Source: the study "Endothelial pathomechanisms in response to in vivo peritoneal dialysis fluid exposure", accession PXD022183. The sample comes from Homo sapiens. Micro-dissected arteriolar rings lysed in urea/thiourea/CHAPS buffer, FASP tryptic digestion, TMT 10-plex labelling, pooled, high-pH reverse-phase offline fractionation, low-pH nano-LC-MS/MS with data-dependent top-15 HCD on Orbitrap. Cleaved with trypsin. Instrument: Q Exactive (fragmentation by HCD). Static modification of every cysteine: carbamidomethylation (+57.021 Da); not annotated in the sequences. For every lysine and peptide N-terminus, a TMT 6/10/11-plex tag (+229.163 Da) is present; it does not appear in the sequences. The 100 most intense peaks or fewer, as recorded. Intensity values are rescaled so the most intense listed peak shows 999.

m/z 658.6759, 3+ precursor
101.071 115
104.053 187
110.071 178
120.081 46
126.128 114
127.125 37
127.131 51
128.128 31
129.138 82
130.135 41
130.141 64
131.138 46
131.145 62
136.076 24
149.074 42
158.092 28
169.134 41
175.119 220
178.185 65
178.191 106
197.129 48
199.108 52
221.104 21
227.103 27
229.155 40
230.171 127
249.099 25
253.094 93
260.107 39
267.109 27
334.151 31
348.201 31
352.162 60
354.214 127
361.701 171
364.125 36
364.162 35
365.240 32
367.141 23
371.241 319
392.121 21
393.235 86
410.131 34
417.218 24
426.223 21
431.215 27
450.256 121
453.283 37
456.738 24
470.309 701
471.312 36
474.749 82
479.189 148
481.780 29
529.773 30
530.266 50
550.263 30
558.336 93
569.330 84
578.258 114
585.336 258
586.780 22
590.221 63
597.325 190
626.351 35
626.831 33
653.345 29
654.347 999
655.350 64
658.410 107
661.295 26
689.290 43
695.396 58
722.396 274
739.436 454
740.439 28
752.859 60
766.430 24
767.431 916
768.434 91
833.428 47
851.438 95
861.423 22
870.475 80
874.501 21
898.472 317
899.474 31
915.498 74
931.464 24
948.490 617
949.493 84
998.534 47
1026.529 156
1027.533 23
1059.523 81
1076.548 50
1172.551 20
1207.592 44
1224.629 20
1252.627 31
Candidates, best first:
1) YGFGLMQPEHDVPVR (99%)
PTMs: only the fixed ones; Elemental formula: C87[13C]4H137N22[15N]O24S; Mass error: +1.3 ppm; Matched intensity: 89%; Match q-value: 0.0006; Source protein: Prostacyclin synthase (PTGIS, Q16647); Taxon: Homo sapiens
Fragment assignments: 654.347 b4; 767.431 b5; 470.309 y4; 948.490 y8; 739.436 a5; 371.241 y3; 898.472 b6; 722.396 y6; 585.336 y5; 175.119 y1; 597.325 b3; 104.053 immonium M; 110.071 immonium H; 361.701 y6 2+; 1026.529 b7; 479.189 PEHD internal; 230.171 cleaved tag; 354.214 y3-NH3; 450.256 b2; 101.071 immonium Q; 126.128 tag reporter; 578.258 PEHDV internal; 851.438 y7; 253.094 HD internal; 768.434 b5 isotope; 393.235 b1; 569.330 a3; 949.493 y8 isotope; 474.749 y8 2+; 129.138 tag reporter; 1059.523 y9-NH3; 870.475 a6; 130.141 tag reporter; 655.350 b4 isotope; 131.145 tag reporter; 352.162 HDV internal; 752.859 b11 2+; 199.108 PE-CO internal; 127.131 tag reporter; 530.266 y9-NH3 2+; 1076.548 y9; 197.129 VP internal; 998.534 a7; 833.428 y7-H2O; 120.081 immonium F; 131.138 tag reporter; 1207.592 y10; 130.135 tag reporter; 169.134 VP-CO internal; 260.107 MQ internal; 453.283 y4-NH3; 127.125 tag reporter; 471.312 y4 isotope; 626.351 a4; 364.162 PEH internal; 365.240 a1; 1252.627 b9; 899.474 b6 isotope; 128.128 tag reporter; 529.773 y9-H2O 2+; 740.439 a5 isotope; 158.092 y1-NH3; 227.103 PE internal; 267.109 EH internal; 249.099 EH-H2O internal; 136.076 immonium Y; 417.218 y7-H2O 2+; 931.464 y8-NH3; 1027.533 b7 isotope; 426.223 y7 2+; 1224.629 a9